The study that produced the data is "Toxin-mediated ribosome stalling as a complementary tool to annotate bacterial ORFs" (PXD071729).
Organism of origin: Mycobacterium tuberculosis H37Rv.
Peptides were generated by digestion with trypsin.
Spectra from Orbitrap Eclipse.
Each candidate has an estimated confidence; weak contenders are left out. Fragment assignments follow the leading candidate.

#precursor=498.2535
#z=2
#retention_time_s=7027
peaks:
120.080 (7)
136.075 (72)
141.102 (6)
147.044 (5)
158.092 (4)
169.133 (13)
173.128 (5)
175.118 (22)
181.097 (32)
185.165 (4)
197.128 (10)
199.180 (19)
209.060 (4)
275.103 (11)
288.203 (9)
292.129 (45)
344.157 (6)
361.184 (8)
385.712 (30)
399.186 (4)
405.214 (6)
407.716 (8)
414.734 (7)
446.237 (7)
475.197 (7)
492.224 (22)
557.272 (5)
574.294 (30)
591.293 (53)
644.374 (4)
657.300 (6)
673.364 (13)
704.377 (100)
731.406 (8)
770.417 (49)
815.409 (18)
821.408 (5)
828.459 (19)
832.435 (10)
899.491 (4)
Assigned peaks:
ion	m/z
y1	175.118
y3	361.184
y4	492.224
y5	591.293
y6	704.377
y7	832.435
b2	292.129
b3	405.214
y1-NH3	158.092
y3-NH3	344.157
y4-NH3	475.197
y7-NH3	815.409
y7-H2O++	407.716
b2-NH3	275.103
Imm-Y	136.075
Putative IDs:
#1 YQIVMGER [99%]
Mods: none
Elemental formula: C43H70N12O13S
Calculated monoisotopic mass: 994.4906 Da
Mass error: +1.9 ppm
Explained intensity: 56%
Bonds covered: 6 of 7
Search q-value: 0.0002
From protein: Probable chromosome-partitioning protein ParB (parB, P9WIJ9)
Residues: 114-121
Protein's organism: Mycobacterium tuberculosis
Observed mass: 994.492 Da
Residues the ladder does not order: G6-E7